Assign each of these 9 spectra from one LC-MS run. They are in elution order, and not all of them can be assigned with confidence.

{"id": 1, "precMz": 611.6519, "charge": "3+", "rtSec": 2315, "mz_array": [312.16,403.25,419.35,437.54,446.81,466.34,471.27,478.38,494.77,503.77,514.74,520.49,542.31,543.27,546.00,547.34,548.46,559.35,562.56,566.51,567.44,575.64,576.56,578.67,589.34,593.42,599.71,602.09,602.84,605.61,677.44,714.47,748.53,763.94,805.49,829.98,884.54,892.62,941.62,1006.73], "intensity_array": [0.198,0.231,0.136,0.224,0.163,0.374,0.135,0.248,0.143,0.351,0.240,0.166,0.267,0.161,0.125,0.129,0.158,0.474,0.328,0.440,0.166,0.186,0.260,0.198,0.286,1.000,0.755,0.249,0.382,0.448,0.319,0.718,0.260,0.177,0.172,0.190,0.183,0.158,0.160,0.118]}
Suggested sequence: (tmtpro)-ATAEAGSGGLTATEHR [high, 99%]
Modified residues: a TMTpro tag on the N-terminus; Theoretical neutral mass: 1831.9349 Da; Mass error: -0.6 ppm
Interpreted peaks: y6 714.47; b8-H2O++ 466.34; b9++ 503.77; b4 677.44; y4 542.31; b5 748.53; b11-H2O++ 602.09; y10++ 514.74; y2 312.16; b15++ 829.98; y8 884.54; b6 805.49; a3 520.49; y9 941.62; b3 548.46; b7 892.62; b9-H2O++ 494.77; y9++ 471.27

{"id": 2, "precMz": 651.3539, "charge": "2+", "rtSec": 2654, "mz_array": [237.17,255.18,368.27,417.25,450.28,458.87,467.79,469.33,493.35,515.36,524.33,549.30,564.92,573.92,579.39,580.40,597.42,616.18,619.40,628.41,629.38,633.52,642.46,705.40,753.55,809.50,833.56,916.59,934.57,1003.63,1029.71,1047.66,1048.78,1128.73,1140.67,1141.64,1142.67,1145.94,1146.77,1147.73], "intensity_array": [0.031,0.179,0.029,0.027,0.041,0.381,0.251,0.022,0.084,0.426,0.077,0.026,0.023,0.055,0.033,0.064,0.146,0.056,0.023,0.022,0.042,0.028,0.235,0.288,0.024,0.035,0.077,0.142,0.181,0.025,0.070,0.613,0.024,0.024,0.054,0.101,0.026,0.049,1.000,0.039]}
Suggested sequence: (tmtpro)-STPDQTIVH [high, 99%]
Modified residues: a TMTpro tag on the N-terminus; Theoretical neutral mass: 1300.6948 Da; Mass error: -1.2 ppm
Interpreted peaks: b8 1146.77; b7 1047.66; b4 705.40; parent-H2O++ 642.46; b6 934.57; y2 255.18; y5 597.42; b6-H2O 916.59; b2 493.35; b5 833.56; b7-H2O 1029.71; y5-NH3 580.40; b8 M+1 1147.73; y7 809.50; y5-H2O 579.39; y2-H2O 237.17; y3 368.27; b7 M+1 1048.78; b8-H2O 1128.73; y4 469.33

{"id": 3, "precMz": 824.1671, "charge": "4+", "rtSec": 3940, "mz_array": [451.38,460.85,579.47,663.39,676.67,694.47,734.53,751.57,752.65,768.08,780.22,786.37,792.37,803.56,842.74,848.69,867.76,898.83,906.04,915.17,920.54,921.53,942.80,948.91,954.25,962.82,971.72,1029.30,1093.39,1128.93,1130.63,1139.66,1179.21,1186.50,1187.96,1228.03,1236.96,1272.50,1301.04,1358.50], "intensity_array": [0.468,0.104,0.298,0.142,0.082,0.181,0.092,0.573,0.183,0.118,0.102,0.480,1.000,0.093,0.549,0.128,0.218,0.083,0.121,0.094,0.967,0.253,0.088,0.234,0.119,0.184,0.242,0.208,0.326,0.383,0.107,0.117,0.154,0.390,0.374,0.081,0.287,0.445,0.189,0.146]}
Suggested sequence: (tmtpro)-ETQEQPPSWGLDRIDQADTAGDQK(tmtpro) [high, 99%]
Modified residues: a TMTpro tag on the N-terminus and a TMTpro tag on K24; Theoretical neutral mass: 3292.6457 Da; Mass error: -1.9 ppm
Interpreted peaks: b4 or y19+++ 792.37; b5 920.54; y4 751.57; y1 451.38; b20++ 1272.50; b18++ 1186.50; b17++ 1128.93; y19++ 1187.96; b16++ 1093.39; y2 579.47; b19++ 1236.96; b5 M+1 921.53; b14++ 971.72; b15++ 1029.30; b21++ 1301.04; y4 M+1 752.65; y3 694.47; b22++ 1358.50; b3 663.39; b13-H2O++ 906.04; y15++ or y23+++ 954.25; b5++ 460.85; b13++ 915.17; y4-NH3 734.53

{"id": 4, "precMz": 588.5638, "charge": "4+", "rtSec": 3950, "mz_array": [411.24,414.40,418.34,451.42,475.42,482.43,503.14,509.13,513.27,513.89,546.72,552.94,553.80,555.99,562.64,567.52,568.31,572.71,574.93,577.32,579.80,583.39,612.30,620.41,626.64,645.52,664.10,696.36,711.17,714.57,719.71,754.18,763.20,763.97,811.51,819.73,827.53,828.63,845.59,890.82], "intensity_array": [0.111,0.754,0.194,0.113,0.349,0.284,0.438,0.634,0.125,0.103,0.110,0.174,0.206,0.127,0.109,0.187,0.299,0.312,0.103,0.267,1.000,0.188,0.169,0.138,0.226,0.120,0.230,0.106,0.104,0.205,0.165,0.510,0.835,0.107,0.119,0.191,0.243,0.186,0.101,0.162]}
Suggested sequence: (tmtpro)-IGPGTD(-h2o)PTSEM(ox)GPLITAVHR [low, 55%] / (tmtpro)-IGPGT(-h2o)DPTSEM(ox)GPLITAVHR [very low, 20%] / (tmtpro)-IGPGTDPT(-h2o)SEM(ox)GPLITAVHR [very low, 10%] / something else [very low, 15%]
The site of the modification is ambiguous.
Interpreted peaks under the best match: y14++ 763.20; y14+++ 509.13; b2 475.42; y4 or y9++ 482.43; b6 827.53; y12++ 664.10; y13++ or b12-H2O++ 714.57; b1 418.34; y5 583.39; y17++ 890.82; y11++ 620.41; y10++ 555.99; y15++ 811.51; y3 411.24; y6 696.36

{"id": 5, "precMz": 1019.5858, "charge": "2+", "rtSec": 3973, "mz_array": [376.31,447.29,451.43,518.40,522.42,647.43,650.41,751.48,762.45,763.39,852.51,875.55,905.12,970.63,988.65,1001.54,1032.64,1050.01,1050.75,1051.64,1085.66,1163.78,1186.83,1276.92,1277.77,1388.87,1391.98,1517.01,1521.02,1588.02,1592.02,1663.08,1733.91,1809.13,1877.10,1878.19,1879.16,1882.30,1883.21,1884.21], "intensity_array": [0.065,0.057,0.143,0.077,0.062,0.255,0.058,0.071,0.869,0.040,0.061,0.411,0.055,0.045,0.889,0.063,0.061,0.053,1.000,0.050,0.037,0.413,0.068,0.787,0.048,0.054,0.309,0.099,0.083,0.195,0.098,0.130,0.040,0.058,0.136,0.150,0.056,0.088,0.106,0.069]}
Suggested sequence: (tmtpro)-AAAEN(deam)IIPTTTGAAK(tmtpro) [high, 99%]
Modified residues: a TMTpro tag on the N-terminus, deamidation on N5 and a TMTpro tag on K15; Theoretical neutral mass: 2037.1603 Da; Mass error: -1.6 ppm
Interpreted peaks: y8 1050.75; b7 988.65; b5 762.45; y10 1276.92; y9 1163.78; b6 875.55; y11 1391.98; b4 647.43; b14 1588.02; y1 451.43; y14 1663.08; b13 1517.01; y13 1592.02; y12 1521.02; b3 518.40; y5 751.48; b9 1186.83; b1 376.31; y2 522.42; y8-H2O 1032.64; y6 852.51; y4 650.41; b2 447.29; b11 1388.87; y8 M+1 1051.64; y10 M+1 1277.77; b7-H2O 970.63; b5 M+1 763.39; b8 1085.66

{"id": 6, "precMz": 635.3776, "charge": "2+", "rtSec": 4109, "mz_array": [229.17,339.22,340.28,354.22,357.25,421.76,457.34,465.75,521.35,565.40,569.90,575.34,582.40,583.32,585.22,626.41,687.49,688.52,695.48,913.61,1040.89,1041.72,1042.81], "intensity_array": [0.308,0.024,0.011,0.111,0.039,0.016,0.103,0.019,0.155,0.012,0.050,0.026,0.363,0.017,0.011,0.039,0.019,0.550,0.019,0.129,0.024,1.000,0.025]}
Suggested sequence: (tmtpro)-AAQLPGAQPI [fairly high, 90%]
Modified residues: a TMTpro tag on the N-terminus; Theoretical neutral mass: 1268.7413 Da; Mass error: -0.5 ppm
Interpreted peaks: b8 1041.72; b4 688.52; y6 582.40; y2 229.17; b7 913.61; y3 357.25; parent-H2O++ 626.41; b3 575.34; b8 M+1 1042.81; y3-H2O 339.22; y7 695.48; y6 M+1 583.32; y6-NH3 565.40

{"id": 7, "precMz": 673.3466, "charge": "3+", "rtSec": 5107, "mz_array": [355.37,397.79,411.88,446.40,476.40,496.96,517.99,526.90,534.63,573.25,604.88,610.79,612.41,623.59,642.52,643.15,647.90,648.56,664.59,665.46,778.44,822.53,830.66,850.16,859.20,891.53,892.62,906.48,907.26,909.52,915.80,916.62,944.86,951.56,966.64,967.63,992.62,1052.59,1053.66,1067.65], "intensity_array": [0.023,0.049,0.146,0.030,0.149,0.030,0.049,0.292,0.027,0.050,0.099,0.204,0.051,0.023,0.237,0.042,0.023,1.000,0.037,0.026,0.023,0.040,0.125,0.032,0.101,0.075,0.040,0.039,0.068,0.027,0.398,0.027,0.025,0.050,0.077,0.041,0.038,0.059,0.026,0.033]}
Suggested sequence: (tmtpro)-M(ox)C(cam)PIETPEGPNIGLIG [fairly high, 90%]
Modified residues: a TMTpro tag on the N-terminus, oxidation on M1 and carbamidomethylation on C2; Theoretical neutral mass: 2017.0185 Da; Mass error: -0.3 ppm
Interpreted peaks: b14++ 915.80; b6++ 526.90; b5++ 476.40; b4++ 411.88; b12++ 830.66; b13++ 859.20; y10 966.64; b6 1052.59; b2 612.41; b5 951.56; y10 M+1 967.63; b4 822.53; y11 1067.65; b6 M+1 1053.66

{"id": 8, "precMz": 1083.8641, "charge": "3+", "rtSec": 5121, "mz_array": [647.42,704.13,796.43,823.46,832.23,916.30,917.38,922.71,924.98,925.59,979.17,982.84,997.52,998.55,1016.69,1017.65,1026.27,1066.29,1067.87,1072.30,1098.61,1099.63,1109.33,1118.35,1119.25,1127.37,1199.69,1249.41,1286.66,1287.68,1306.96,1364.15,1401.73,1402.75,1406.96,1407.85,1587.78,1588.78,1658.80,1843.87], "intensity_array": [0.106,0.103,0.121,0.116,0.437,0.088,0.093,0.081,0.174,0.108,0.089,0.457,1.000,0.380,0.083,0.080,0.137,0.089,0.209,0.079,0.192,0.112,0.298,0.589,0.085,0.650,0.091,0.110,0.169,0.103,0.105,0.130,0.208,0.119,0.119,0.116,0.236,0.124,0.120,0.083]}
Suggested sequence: K(tmtpro)GDALQVNYLGQAWDSTTPFDNSFDR [low, 55%] / (tmtpro)-KGDALQVNYLGQAWDSTTPFDNSFDR [low, 40%]
The site of the modification is ambiguous.
Interpreted peaks under the best match: y8 997.52; b18++ 1127.37; b18-H2O++ 1118.35; b15++ 982.84; b13++ 832.23; y8 M+1 998.55; y13 1587.78; b17-H2O++ 1067.87; y12 1401.73; y9 1098.61; b14++ 924.98; y11 1286.66; b16++ 1026.27; b22++ 1364.15; y13 M+1 1588.78; b12++ 796.43; y14 1658.80; b10 1406.96; y12 M+1 1402.75; b10 M+1 1407.85; y9 M+1 1099.63; b20++ 1249.41; b9++ 647.42; b21++ 1306.96; b10++ 704.13; y10 1199.69; y17++ 979.17; b14-H2O++ 916.30; b7 1016.69; y16 1843.87; y16++ 922.71

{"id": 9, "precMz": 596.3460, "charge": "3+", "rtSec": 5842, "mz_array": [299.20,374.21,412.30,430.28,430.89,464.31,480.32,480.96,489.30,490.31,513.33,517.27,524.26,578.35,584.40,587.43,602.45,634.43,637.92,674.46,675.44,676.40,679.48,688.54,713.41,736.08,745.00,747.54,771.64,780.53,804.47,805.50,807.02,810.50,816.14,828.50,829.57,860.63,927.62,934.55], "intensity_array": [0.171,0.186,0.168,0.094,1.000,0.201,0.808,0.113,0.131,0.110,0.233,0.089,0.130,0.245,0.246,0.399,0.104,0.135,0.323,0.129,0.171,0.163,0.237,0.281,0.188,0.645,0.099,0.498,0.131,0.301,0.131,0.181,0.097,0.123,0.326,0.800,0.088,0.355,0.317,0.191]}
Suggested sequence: (tmtpro)-SIELLVDEAT(-h2o)LAAR [medium, 80%] / something else [very low, 20%]
Interpreted peaks: b5++ 430.89; y8 828.50; b11++ 736.08; b4 747.54; b5 860.63; b9++ 637.92; y9 927.62; y6 584.40; b10++ 679.48; y5 513.33; y9++ 464.31; y7 713.41; y3-H2O 299.20; y4-H2O 412.30; b3 634.43; b12++ 771.64; y8-H2O 810.50; b8++ 602.45; b13++ 807.02; y4 430.28; y8 M+1 829.57

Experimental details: Biological source: Streptomyces venezuelae. Sample details: strain: NRRL B-65442; material: mycelium from agar colonies; time: 5 days; mixed channels: wild type and mtrA deletion, each on MYM agar and R2YE agar; genome: NZ_CP018074.1. Protease: trypsin. Fragmentation by CID; spectra measured on Orbitrap Eclipse. Fragment tolerance: 0.5 m/z.